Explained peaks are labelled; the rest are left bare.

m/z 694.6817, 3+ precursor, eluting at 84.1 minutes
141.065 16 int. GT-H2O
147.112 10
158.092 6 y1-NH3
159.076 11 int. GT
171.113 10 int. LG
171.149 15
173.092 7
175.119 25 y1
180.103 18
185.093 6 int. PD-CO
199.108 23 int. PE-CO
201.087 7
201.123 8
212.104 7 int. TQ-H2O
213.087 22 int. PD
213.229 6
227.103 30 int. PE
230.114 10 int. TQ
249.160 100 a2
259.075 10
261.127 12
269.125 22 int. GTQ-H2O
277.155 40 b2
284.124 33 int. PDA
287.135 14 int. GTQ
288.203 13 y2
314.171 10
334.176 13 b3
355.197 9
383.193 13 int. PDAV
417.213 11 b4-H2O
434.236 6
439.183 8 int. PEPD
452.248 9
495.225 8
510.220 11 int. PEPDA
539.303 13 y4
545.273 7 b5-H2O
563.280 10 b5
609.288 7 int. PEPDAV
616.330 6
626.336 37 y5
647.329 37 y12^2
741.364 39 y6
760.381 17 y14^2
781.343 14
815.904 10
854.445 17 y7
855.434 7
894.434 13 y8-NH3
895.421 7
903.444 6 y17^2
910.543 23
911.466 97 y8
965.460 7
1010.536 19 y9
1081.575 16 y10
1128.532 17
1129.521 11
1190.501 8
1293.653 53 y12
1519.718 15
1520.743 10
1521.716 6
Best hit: YLGTQPEPDAVGLDSGH[Carbamidomethyl]IR, probability 0.75
Observed mass: 2081.023 Da

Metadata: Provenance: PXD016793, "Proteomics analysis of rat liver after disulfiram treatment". Sample origin: Rattus norvegicus. The study asks how long-term dietary disulfiram changes the liver proteome in relation to its anti-obesity effects. Male Sprague-Dawley rats were fed standard diet alone or supplemented with a low or high dose of disulfiram for 12 weeks (8 per group). Livers were analysed by label-free proteomics. Sample conditions: strain: Sprague-Dawley; material: liver; treatment: none (standard diet alone); dose: 0 mg/kg body weight; medium: standard diet; time: 12 weeks. Cleavage enzyme: trypsin. Instrument and fragmentation method: Q Exactive, HCD.